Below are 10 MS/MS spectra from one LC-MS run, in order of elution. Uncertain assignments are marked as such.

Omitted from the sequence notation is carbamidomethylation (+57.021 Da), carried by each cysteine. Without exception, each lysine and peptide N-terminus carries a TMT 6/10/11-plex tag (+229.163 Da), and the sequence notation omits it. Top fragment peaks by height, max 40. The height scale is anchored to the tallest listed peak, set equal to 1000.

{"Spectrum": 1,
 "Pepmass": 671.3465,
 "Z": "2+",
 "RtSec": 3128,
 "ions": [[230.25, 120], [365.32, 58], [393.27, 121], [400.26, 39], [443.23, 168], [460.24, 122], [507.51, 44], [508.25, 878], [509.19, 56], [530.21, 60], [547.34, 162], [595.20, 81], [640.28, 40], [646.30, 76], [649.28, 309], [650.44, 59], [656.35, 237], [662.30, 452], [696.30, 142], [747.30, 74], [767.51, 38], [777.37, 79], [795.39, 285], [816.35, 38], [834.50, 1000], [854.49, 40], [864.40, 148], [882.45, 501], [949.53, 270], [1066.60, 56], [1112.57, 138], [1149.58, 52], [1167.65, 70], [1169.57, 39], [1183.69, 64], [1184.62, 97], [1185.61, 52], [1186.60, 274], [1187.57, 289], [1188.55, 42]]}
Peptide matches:
1) YDSTVSPSTR [99%]
Modifications: only the fixed ones
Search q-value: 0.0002
Neutral mass: 1340.678 Da
Order not fixed by the main ion series: P7-S8
What each peak is:
y4: 460.24
y5 +S: 547.34
y6 +V: 646.30
y7 +T: 747.30
y8 +S: 834.50
y9 +D: 949.53
b1 +Y: 393.27
b2 +D: 508.25
b3 +S: 595.20
b4 +T: 696.30
b5 +V: 795.39
b6 +S: 882.45
b8 +PS: 1066.60
b9 +T: 1167.65
y4-NH3: 443.23
y5-NH3: 530.21
y8-H2O: 816.35
b5-H2O: 777.37
b6-H2O: 864.40
b9-H2O: 1149.58
a6: 854.49
parent-H2O^2+: 662.30
b2 13C: 509.19

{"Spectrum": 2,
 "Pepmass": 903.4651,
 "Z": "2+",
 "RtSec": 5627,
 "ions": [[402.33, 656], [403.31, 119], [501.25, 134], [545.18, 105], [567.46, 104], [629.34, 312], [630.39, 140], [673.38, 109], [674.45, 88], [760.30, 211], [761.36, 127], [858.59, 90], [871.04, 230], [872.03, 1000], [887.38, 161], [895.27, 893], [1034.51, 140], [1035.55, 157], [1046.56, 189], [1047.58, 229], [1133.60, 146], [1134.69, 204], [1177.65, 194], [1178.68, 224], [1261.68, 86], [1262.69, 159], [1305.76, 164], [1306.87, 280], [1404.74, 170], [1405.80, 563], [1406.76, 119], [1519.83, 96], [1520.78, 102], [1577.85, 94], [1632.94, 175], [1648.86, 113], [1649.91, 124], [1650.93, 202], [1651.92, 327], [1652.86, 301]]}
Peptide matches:
1) GDVQMCNVQSGLLR [99%]
Modifications: only the fixed ones
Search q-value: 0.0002
Neutral mass: 1804.916 Da
Order not fixed by the main ion series: C6-N7, S10-G11, L12-R14
What each peak is:
y6: 673.38
y9 +CNV: 1046.56
y10 +M: 1177.65
y11 +Q: 1305.76
y12 +V: 1404.74
y13 +D: 1519.83
b2 +GD: 402.33
b3 +V: 501.25
b4 +Q: 629.34
b7 +MCN: 1034.51
b8 +V: 1133.60
b9 +Q: 1261.68
b11 +SG: 1405.80
b5 or y13^2+: 760.30
b2 13C: 403.31
b4 13C: 630.39
b11 13C: 1406.76
y13 13C: 1520.78

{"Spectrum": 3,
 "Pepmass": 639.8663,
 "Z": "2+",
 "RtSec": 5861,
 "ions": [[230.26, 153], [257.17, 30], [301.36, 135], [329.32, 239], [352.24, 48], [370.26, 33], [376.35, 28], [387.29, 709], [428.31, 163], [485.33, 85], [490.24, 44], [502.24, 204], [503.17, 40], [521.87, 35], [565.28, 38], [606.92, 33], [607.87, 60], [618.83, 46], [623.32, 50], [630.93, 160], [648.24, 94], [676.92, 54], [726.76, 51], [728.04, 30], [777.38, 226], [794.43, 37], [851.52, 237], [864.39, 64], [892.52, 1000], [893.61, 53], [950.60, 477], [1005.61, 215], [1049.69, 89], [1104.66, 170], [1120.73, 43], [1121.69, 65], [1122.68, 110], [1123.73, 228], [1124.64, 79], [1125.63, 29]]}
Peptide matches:
1) VVGYEDLVR [99%]
Modifications: only the fixed ones
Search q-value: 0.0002
Neutral mass: 1277.718 Da
Order not fixed by the main ion series: none
What each peak is:
y3 +LVR: 387.29
y4 +D: 502.24
y6 +YE: 794.43
y7 +G: 851.52
y8 +V: 950.60
b1 +V: 329.32
b2 +V: 428.31
b3 +G: 485.33
b4 +Y: 648.24
b5 +E: 777.38
b6 +D: 892.52
b7 +L: 1005.61
b8 +V: 1104.66
y2-NH3: 257.17
y3-NH3: 370.26
a1: 301.36
a6: 864.39
parent-H2O^2+: 630.93
y4 13C: 503.17
b6 13C: 893.61

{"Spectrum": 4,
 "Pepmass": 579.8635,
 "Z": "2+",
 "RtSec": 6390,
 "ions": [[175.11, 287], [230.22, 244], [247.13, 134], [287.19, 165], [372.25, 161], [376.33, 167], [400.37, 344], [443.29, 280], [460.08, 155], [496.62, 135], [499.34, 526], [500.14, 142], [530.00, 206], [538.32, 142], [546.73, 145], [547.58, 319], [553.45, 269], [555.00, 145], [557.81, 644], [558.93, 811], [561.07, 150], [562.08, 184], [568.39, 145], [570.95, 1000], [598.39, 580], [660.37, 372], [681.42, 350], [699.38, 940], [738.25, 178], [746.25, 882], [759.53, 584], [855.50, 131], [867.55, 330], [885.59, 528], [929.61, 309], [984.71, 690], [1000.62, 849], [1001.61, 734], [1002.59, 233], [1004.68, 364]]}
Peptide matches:
1) GLVVTWVR [99%]
Modifications: only the fixed ones
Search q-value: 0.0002
Neutral mass: 1157.712 Da
Order not fixed by the main ion series: none
What each peak is:
y1 +R: 175.11
y3 +WV: 460.08
y4 +T: 561.07
y5 +V: 660.37
y6 +V: 759.53
b1 +G: 287.19
b2 +L: 400.37
b3 +V: 499.34
b4 +V: 598.39
b5 +T: 699.38
b6 +W: 885.59
b7 +V: 984.71
y3-NH3: 443.29
y7-NH3: 855.50
b5-H2O: 681.42
b6-H2O: 867.55
a2: 372.25
parent-H2O^2+: 570.95
b3 13C: 500.14

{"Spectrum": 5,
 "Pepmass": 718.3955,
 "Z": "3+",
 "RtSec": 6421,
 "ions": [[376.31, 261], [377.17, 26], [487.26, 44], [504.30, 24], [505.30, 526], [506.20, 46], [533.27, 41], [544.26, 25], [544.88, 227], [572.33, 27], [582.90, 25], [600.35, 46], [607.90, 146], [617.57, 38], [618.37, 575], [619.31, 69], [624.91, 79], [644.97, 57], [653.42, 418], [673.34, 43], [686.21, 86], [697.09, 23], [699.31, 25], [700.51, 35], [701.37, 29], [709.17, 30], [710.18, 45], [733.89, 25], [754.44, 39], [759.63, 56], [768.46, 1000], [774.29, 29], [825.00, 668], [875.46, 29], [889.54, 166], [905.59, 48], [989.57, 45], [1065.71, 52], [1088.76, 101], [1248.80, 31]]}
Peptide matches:
1) IQTTTTNVCGMVIEK [99%]
Modifications: only the fixed ones
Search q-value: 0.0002
Neutral mass: 2152.165 Da
Order not fixed by the main ion series: I1-T3, M11-V12
What each peak is:
y1 +K: 376.31
y2 +E: 505.30
y3 +I: 618.37
y6 +GMV: 905.59
y7 +C: 1065.71
y7^2+: 533.27
y8^2+ +V: 582.90
b3 +IQT: 572.33
b4 +T: 673.34
b6 +TT: 875.46
b7 +N: 989.57
b8 +V: 1088.76
b8^2+: 544.88
b9 +C: 1248.80
b9^2+: 624.91
b10^2+ +G: 653.42
b12^2+ +MV: 768.46
b13^2+ +I: 825.00
b14^2+ +E: 889.54
y3-H2O: 600.35
y4-NH3: 700.51
y1 13C: 377.17
y2 13C: 506.20
y3 13C: 619.31

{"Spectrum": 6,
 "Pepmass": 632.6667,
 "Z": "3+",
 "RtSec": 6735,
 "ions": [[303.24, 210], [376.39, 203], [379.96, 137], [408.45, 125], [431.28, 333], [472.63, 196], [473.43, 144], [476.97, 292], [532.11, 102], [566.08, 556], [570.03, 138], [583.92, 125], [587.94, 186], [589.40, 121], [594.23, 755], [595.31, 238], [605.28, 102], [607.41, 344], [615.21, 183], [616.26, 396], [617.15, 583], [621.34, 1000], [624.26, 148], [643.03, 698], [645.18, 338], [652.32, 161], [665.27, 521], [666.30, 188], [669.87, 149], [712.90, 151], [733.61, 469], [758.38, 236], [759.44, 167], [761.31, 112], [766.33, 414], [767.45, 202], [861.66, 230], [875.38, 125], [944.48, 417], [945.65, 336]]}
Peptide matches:
1) SNTILGEWTAYQQR [99%]
Modifications: only the fixed ones
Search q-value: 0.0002
Neutral mass: 1894.978 Da
Order not fixed by the main ion series: S1-L5, G6-E7, Y11-Q12
What each peak is:
y2 +QR: 303.24
y4 +YQ: 594.23
y5 +A: 665.27
y6 +T: 766.33
y7^2+ +W: 476.97
y9^2+ +GE: 570.03
b5: 758.38
b7 +GE: 944.48
b7^2+: 472.63
b8^2+ +W: 566.08
b9^2+ +T: 616.26
b10^2+ +A: 652.32
b13^2+ +YQQ: 861.66
b9-H2O^2+: 607.41
b10-H2O^2+: 643.03
y3 or b2: 431.28
b3 or y8-H2O^2+: 532.11
y12^2+ or b11^2+: 733.61
y4 13C: 595.31
y5 13C: 666.30
y6 13C: 767.45

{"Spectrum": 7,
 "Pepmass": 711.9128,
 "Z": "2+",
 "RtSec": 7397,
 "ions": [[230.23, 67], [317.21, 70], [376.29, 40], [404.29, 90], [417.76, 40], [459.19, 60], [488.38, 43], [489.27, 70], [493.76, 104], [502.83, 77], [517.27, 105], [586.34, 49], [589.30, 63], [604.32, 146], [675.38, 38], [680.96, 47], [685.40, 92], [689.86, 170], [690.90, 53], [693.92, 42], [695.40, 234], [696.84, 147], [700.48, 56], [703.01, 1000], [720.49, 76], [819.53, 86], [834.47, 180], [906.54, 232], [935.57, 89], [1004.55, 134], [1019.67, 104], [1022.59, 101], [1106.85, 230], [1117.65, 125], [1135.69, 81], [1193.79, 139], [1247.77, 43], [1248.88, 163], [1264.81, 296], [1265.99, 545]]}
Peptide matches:
1) SSLSVMTSLLR [99%]
Modifications: only the fixed ones
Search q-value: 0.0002
Neutral mass: 1421.811 Da
Order not fixed by the main ion series: none
What each peak is:
y4: 488.38
y5 +T: 589.30
y6 +M: 720.49
y7 +V: 819.53
y8 +S: 906.54
y9 +L: 1019.67
y10 +S: 1106.85
b1 +S: 317.21
b2 +S: 404.29
b3 +L: 517.27
b4 +S: 604.32
b6 +VM: 834.47
b7 +T: 935.57
b8 +S: 1022.59
b9 +L: 1135.69
b10 +L: 1248.88
b4-H2O: 586.34
b5-H2O: 685.40
b8-H2O: 1004.55
b9-H2O: 1117.65
a2: 376.29
a3: 489.27
a5: 675.38
parent-H2O^2+: 703.01

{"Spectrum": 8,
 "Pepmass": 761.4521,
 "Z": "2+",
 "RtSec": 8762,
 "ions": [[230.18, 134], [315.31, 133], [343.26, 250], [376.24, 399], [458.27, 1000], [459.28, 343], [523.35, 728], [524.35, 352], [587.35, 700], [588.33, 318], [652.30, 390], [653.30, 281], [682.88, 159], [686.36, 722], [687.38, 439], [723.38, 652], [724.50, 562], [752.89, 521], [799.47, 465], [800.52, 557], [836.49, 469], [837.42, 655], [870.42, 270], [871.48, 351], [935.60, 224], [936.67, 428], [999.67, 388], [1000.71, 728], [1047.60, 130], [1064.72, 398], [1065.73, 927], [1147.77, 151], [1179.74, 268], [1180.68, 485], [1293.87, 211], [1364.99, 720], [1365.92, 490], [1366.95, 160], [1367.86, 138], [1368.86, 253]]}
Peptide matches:
1) LDEVLAEFK [99%]
Modifications: only the fixed ones
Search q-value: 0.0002
Neutral mass: 1520.890 Da
Order not fixed by the main ion series: none
What each peak is:
y1 +K: 376.24
y2 +F: 523.35
y3 +E: 652.30
y4 +A: 723.38
y5 +L: 836.49
y6 +V: 935.60
y7 +E: 1064.72
y8 +D: 1179.74
b1 +L: 343.26
b2 +D: 458.27
b3 +E: 587.35
b4 +V: 686.36
b5 +L: 799.47
b6 +A: 870.42
b7 +E: 999.67
y7-NH3: 1047.60
a1: 315.31
parent-H2O^2+: 752.89
b2 13C: 459.28
b3 13C: 588.33

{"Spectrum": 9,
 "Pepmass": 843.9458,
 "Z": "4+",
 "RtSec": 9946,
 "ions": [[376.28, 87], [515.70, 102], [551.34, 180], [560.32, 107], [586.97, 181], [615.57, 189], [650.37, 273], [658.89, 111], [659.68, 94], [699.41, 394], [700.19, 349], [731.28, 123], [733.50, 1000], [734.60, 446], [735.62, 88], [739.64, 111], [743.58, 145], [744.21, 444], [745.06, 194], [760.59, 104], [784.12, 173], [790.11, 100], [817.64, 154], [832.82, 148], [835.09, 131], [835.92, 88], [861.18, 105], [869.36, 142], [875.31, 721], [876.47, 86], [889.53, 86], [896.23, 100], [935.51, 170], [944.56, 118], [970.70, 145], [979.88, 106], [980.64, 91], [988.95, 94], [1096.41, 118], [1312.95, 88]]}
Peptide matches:
1) IMANIEEAAGSVAFGSGM(+15.99)GAVSAATTPFLK [60%]
Neutral mass: 3371.754 Da
What each peak is:
y1 +K: 376.28
y4 +PFL: 733.50
y6 +TT: 935.51
y18^2+: 979.88
b9^2+: 586.97
b16^2+: 889.53
y4 13C: 734.60

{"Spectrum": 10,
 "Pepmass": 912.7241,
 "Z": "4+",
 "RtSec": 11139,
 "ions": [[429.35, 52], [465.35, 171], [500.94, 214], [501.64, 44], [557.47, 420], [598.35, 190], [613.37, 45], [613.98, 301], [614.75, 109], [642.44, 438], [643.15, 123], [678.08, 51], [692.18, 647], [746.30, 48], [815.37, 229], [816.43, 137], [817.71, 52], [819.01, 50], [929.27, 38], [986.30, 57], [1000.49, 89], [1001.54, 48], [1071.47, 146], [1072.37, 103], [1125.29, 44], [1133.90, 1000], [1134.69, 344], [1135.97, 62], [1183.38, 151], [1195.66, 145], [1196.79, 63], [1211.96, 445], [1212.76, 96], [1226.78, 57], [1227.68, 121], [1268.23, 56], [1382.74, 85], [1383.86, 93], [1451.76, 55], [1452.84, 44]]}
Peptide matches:
1) LSADELAALLGVPQPTSGTCLEPLGLPTDDPDR [90%]
Modifications: only the fixed ones
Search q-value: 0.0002
Neutral mass: 3646.867 Da
Order not fixed by the main ion series: L1-A7, P13-E22, P23-L26, P27-R33
What each peak is:
y7: 815.37
y11: 1195.66
y21^2+: 1133.90
y22^2+ +V: 1183.38
y23^2+ +G: 1211.96
y24^2+ +L: 1268.23
b7: 929.27
b8 +A: 1000.49
b9^2+ +L: 557.47
b10 +L: 1226.78
b10^2+: 613.98
b11^2+ +G: 642.44
b12 +V: 1382.74
b12^2+: 692.18
b4-H2O or y11^2+: 598.35
y7 13C: 816.43
b8 13C: 1001.54
y11 13C: 1196.79

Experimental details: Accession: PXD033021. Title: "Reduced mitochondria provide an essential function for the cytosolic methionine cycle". Sample: Paratrimastix pyriformis. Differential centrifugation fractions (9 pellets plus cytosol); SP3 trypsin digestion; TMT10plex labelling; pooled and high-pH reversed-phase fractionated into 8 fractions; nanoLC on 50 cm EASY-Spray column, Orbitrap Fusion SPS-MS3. Recorded for this sample: material: cells; tmt channels: differential centrifugation subcellular fractions (LOPIT). The proteins underwent trypsin digestion. Run on Orbitrap Fusion, fragmented with CID. The fragment scans are low resolution (about ±0.5 m/z).